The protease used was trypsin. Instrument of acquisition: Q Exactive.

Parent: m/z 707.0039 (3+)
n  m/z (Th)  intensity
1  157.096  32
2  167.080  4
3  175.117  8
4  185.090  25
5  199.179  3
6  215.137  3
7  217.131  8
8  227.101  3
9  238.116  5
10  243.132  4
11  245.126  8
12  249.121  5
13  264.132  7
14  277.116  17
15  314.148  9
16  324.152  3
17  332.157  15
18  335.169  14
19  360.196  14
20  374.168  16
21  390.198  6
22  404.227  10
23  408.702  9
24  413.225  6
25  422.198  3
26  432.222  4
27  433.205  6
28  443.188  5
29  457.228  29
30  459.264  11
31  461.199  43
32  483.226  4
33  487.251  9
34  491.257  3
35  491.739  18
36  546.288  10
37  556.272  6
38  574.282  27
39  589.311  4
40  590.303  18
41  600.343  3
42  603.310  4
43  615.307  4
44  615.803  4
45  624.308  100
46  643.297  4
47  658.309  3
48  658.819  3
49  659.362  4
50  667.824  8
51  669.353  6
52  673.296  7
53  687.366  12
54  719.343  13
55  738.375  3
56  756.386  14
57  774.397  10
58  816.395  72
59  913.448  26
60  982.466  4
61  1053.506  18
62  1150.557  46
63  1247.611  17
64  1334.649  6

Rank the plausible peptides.
SPFEIISPPAS[+79.9663]PPEMVGQR
Match probability: 0.99
Other possibilities: -

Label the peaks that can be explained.
157.096,a2
167.080,b2-18
175.117,y1
185.090,b2
215.137,EI-28 internal
217.131,PF-28 internal
227.101,PE internal
243.132,EI internal
245.126,PF internal
249.121,FE-28 internal
277.116,FE internal
314.148,b3-18
324.152,PPE internal
332.157,b3
360.196,y3
374.168,PFE internal
390.198,FEI internal
408.702,y7^2
433.205,a4
443.188,b4-18
457.228,y8^2
459.264,y4
461.199,b4
487.251,PFEI internal
491.739,y9-98^2
546.288,a5
556.272,b5-18
574.282,b5
590.303,y5
624.308,y12-98^2
667.824,y13-98^2
669.353,b6-18
673.296,y12^2
687.366,b6
719.343,y6
756.386,b7-18
774.397,b7
816.395,y7
913.448,y8
982.466,y9-98
1053.506,y10-98
1150.557,y11-98
1247.611,y12-98
1334.649,y13-98